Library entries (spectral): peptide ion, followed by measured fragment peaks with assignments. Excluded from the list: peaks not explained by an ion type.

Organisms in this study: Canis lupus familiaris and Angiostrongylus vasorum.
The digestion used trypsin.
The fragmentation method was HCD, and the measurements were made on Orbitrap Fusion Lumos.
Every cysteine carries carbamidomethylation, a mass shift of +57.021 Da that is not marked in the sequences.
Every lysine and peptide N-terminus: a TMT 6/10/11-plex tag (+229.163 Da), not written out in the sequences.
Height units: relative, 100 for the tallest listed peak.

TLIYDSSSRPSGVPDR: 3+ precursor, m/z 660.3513
112.087(7%) (immonium R-NH3)
158.092(11%) (y1-NH3)
175.118(100%) (y1)
230.170(20%) (whole tag)
290.145(8%) (y2)
331.217(12%) (b1)
370.172(15%) (y3-NH3)
444.301(19%) (b2)
485.756(11%) (y9++)
557.385(28%) (b3)
572.788(65%) (y11++)
626.841(16%) (b9++)
630.307(7%) (y12++)
654.347(12%) (p-H2O+++)
720.449(11%) (b4)
727.372(44%) (y7)
747.393(13%) (b12++)
796.926(20%) (b13++)
824.916(12%) (y15++)
835.475(31%) (b5)
902.967(37%) (b15++)
1242.580(9%) (y12-NH3)
Reliability: firm

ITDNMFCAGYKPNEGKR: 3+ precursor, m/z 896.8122
175.118(15%) (y1)
230.170(100%) (whole tag)
295.202(4%) (y3++)
315.259(23%) (a1)
331.124(5%) (int TDN)
343.254(28%) (b1)
444.301(8%) (b2)
559.328(40%) (b3)
572.371(5%) (y3-NH3)
589.397(17%) (y3)
643.900(4%) (y7++)
673.370(22%) (b4)
753.943(7%) (y9++)
754.443(7%) (y9++ isotope)
776.416(9%) (a5)
789.460(5%) (y10++)
804.411(19%) (b5)
880.448(11%) (b11++)
890.806(5%) (p-H2O+++)
891.137(30%) (p-NH3+++)
912.508(19%) (y6-NH3)
929.535(49%) (y6)
943.011(5%) (y12++)
951.478(12%) (b6)
1008.529(6%) (y13++)
1057.038(9%) (y14-NH3++)
1065.551(19%) (y14++)
1066.052(32%) (y14++ isotope)
1083.515(5%) (a7)
1111.510(9%) (b7)
1165.077(7%) (y16-NH3++)
1173.587(24%) (y16++)
1182.547(7%) (b8)
1239.568(8%) (b9)
1286.793(8%) (y7)
1402.632(6%) (b10)
1506.876(10%) (y9)
1577.912(8%) (y10)
1737.940(6%) (y11)
Reliability: firm

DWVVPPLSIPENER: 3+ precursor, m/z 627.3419
167.117(2%) (int PP-CO)
175.118(10%) (y1)
183.149(11%) (int PL-CO)
195.112(4%) (int PP)
199.107(3%) (int PE-CO)
201.123(2%) (int LS)
211.143(6%) (int PL)
227.102(3%) (int PE)
230.169(4%) (whole tag)
244.092(2%) (int EN)
280.165(8%) (int PLS-H2O)
298.175(12%) (int PLS)
304.161(2%) (y2)
308.196(7%) (int PPL)
322.653(7%) (y5++)
341.145(5%) (int PEN)
345.196(25%) (b1)
393.249(2%) (int VVPP)
395.228(9%) (int PPLS)
401.177(4%) (y3-NH3)
418.203(10%) (y3)
470.187(4%) (int PENE)
503.280(13%) (a2)
508.312(2%) (int PPLSI)
527.779(3%) (y9++)
531.275(53%) (b2)
547.246(6%) (y4)
576.305(14%) (y10++)
602.349(19%) (a3)
630.343(100%) (b3)
644.298(73%) (y5)
701.416(9%) (a4)
729.412(83%) (b4)
757.382(9%) (y6)
844.414(43%) (y7)
957.497(18%) (y8)
1036.539(2%) (y9-H2O)
1037.529(2%) (y9-NH3)
1054.550(42%) (y9)
1105.623(2%) (b8-H2O)
1134.586(2%) (y10-NH3)
1151.603(15%) (y10)
Reliability: firm

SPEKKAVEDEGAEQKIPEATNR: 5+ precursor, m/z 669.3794
175.118(20%) (y1)
230.169(49%) (whole tag)
272.135(6%) (y2-NH3)
317.201(13%) (b1)
461.246(29%) (y4)
476.644(6%) (b7+++)
519.657(9%) (b8+++)
558.000(35%) (b9+++)
579.345(7%) (y8++)
601.014(12%) (b10+++)
620.021(15%) (b11+++)
634.367(8%) (y9-H2O++)
643.372(13%) (y9++)
665.777(14%) (p-H2O^5)
665.974(7%) (p-NH3^5)
666.173(6%) (p-NH3^5 isotope)
686.715(24%) (b13+++)
687.341(100%) (y6)
707.897(7%) (y10++)
714.464(7%) (b7++)
729.401(18%) (b14+++)
771.925(12%) (y12++)
800.424(19%) (y7)
836.445(18%) (y13++)
836.497(12%) (b9++)
848.488(16%) (b15+++)
893.959(8%) (y14++)
901.017(9%) (b10++)
929.529(12%) (b11++)
958.482(9%) (y15++)
1029.568(17%) (b13++)
1093.598(9%) (b14++)
Reliability: firm